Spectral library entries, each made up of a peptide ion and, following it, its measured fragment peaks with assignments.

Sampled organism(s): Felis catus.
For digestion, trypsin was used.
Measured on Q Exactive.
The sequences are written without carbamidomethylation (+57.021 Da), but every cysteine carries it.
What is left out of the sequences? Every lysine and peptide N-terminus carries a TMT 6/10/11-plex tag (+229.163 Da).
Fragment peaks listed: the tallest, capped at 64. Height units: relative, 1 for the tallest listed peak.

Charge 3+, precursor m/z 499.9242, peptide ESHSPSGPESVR
110.0717=1.00 = H immonium,
111.0559=0.07,
143.8372=0.05,
157.0975=0.23 = int. SP-CO,
158.0923=0.06 = y1-NH3,
175.1193=0.43 = y1,
185.0923=0.12 = int. SP,
230.1707=0.25 = intact tag,
248.1809=0.31,
269.1536=0.09,
278.1587=0.95,
292.1544=0.36 = b3^2+,
294.1609=0.06 = y5^2+,
312.6694=0.11,
321.6732=0.19,
335.6713=0.24 = b4^2+,
341.1883=0.06,
359.2133=0.21 = b1,
361.1920=0.11,
361.2255=0.06 = y3,
376.2732=0.07,
414.7152=0.12 = y8^2+,
418.2492=0.06 = a2,
446.2459=0.59 = b2,
467.2921=0.08,
490.2614=0.07 = y4,
493.9160=0.29 = parent-H2O^3+,
555.3087=0.08 = a3,
583.3051=0.27 = b3,
587.3107=0.11 = y5,
644.3375=0.39 = y6,
670.3353=0.10 = b4,
671.3328=0.10,
731.3660=0.59 = y7,
810.4067=0.08 = y8-H2O,
828.4265=0.44 = y8,
829.4171=0.11,
1105.4402=0.07
Est. probability: 99%

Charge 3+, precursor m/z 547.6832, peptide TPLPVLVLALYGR
120.0814=0.37,
133.0862=0.09,
136.0756=0.57 = Y immonium,
158.0934=0.10 = y1-NH3,
165.5028=0.09,
169.1338=0.09,
170.1273=0.10,
175.1191=0.31 = y1,
185.1647=0.12,
230.1703=0.45 = intact tag,
319.7078=0.38,
331.2189=0.15 = b1,
376.2777=0.18,
378.1766=0.14 = y3-NH3,
395.2038=0.15 = y3,
508.2858=0.36 = y4,
541.3561=1.00 = b3,
579.3234=0.61 = y5,
692.4070=0.45 = y6,
709.4862=0.11 = a5,
737.4795=0.65 = b5,
738.4711=0.13,
850.5501=0.39 = b6
Est. probability: 99%

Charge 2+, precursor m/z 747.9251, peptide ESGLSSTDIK
110.0719=0.10,
120.0813=0.06,
133.0434=0.06,
136.0764=0.03,
173.1503=0.03,
175.1196=0.11,
175.1571=0.08,
186.1539=0.06,
188.1606=0.10,
229.1676=0.04,
230.1705=1.00 = intact tag,
248.1808=0.31,
273.2136=0.06,
276.0666=0.03,
288.2026=0.13,
315.2604=0.07,
331.2182=0.20 = a1,
343.2556=0.10,
359.2120=0.22 = b1,
376.2755=0.39 = y1,
418.2466=0.05 = a2,
430.2885=0.09,
446.2463=0.07 = b2,
488.3585=0.02,
489.3604=0.44 = y2,
503.2688=0.15 = b3,
505.3195=0.09,
526.2949=0.09,
529.3206=0.03,
575.2853=0.06,
588.3550=0.10 = a4,
591.8162=0.03,
604.3867=0.03 = y3,
616.3527=0.10 = b4,
627.3368=0.04,
665.3450=0.02,
672.0233=0.08,
676.3405=0.03,
678.9103=0.06,
684.8447=0.13,
685.3574=0.07,
701.0193=0.09,
703.3806=0.09 = b5,
705.4362=0.03 = y4,
729.4423=0.03,
738.9184=0.08 = parent-H2O^2+,
764.8574=0.02,
772.4005=0.06 = b6-H2O,
789.3561=0.03,
790.3897=0.04,
792.4601=0.08 = y5,
879.4938=0.06 = y6,
988.4644=0.02,
1006.4904=0.41 = b8,
1049.6018=0.06 = y8,
1119.5723=0.07 = b9,
1136.6356=0.12 = y9,
1137.6090=0.03,
1205.6832=0.03,
1321.6827=0.03,
1336.7036=0.09,
1337.7219=0.14,
1338.7213=0.20,
1339.7267=0.24
Est. probability: 99%

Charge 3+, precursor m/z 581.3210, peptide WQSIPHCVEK
110.0717=0.48 = H immonium,
120.0812=0.05,
133.0432=0.10 = C(cam) immonium,
136.0760=0.05,
162.1027=0.06,
166.0611=0.20,
173.1502=0.06,
175.1195=0.06,
176.1600=0.09,
188.1600=0.05,
207.1242=0.38 = int. PH-CO,
229.1671=0.05,
230.1705=0.82 = intact tag,
232.1115=0.11,
235.1191=0.56 = int. PH,
248.1812=0.11,
258.6614=0.08,
272.6580=0.05,
298.0967=0.06 = int. HC,
307.1679=0.11,
315.6810=0.04,
316.1759=0.04,
331.2181=0.04,
343.2552=0.04,
349.7145=0.04,
363.7109=0.07,
376.2760=0.50 = y1,
388.2565=0.05 = a1,
395.1508=0.07 = int. PHC,
415.2495=0.04,
416.2501=0.17 = b1,
433.2767=0.07,
451.2422=0.20 = y5^2+,
456.2325=0.08,
458.2834=0.07,
475.7745=0.06,
487.3079=0.06 = y2-H2O,
489.3619=0.13,
489.7725=0.13 = b6^2+,
499.7677=0.15 = y6^2+,
505.3184=0.48 = y2,
524.2865=0.06,
544.3076=0.41 = b2,
555.7902=0.07,
559.3265=0.05,
569.7847=0.05 = b7^2+,
603.3430=0.17 = a3,
604.3888=0.45 = y3,
613.3299=0.31 = b3-H2O,
630.3396=0.06,
631.3406=1.00 = b3,
674.3613=0.11,
716.4305=0.22 = a4,
726.4127=0.17 = b4-H2O,
743.4200=0.05,
744.4253=0.69 = b4,
746.4099=0.05 = y4-H2O,
764.4169=0.67 = y4,
901.4745=0.15 = y5,
902.4605=0.04,
998.5303=0.15 = y6,
1004.5839=0.15,
1006.5758=0.11,
1008.5861=0.07
Est. probability: 99%

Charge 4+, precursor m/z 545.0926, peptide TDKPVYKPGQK
101.0714=0.04 = Q immonium,
110.0716=0.08,
112.0872=0.05,
136.0761=0.05 = Y immonium,
158.0925=0.04,
169.1337=0.05,
173.1499=0.05,
175.1191=0.10,
175.1562=0.06,
187.0714=0.04,
188.1600=0.10,
229.1678=0.04,
230.1703=1.00 = intact tag,
255.1453=0.15,
272.1718=0.06,
283.1400=0.04,
330.2721=0.04,
342.1787=0.04,
365.2386=0.04,
376.2753=0.14 = y1,
393.2333=0.10,
402.2553=0.08 = b3^2+,
446.2453=0.22 = b2,
482.3247=0.08,
486.3208=0.04 = y2-H2O,
496.3211=0.22,
500.3245=0.06 = b5^2+,
500.8187=0.04,
506.3167=0.05,
507.3227=0.07 = b7^3+,
534.6551=0.04,
534.9911=0.05,
560.3612=0.13,
578.0443=0.09 = y9^3+,
578.3760=0.10 = y9^3+ iso1,
581.8539=0.05 = b6^2+,
607.3708=0.04,
616.3815=0.05 = y10^3+,
620.3722=0.12,
623.3878=0.06,
624.8828=0.05,
634.3750=0.06,
637.3864=0.09,
641.3357=0.16,
650.0679=0.07,
658.4081=0.37 = y4,
666.9130=0.06,
668.0703=0.04,
673.7458=0.30,
674.0786=0.50,
680.9038=0.08,
687.9300=0.09 = y8^2+,
701.9025=0.07,
702.9222=0.04,
729.4157=0.04,
737.4233=0.09,
737.9228=0.35,
738.4240=0.48,
787.9988=0.06,
931.0518=0.04,
932.0612=0.07,
1317.7217=0.08,
1319.7148=0.07,
1321.7271=0.05
Est. probability: 99%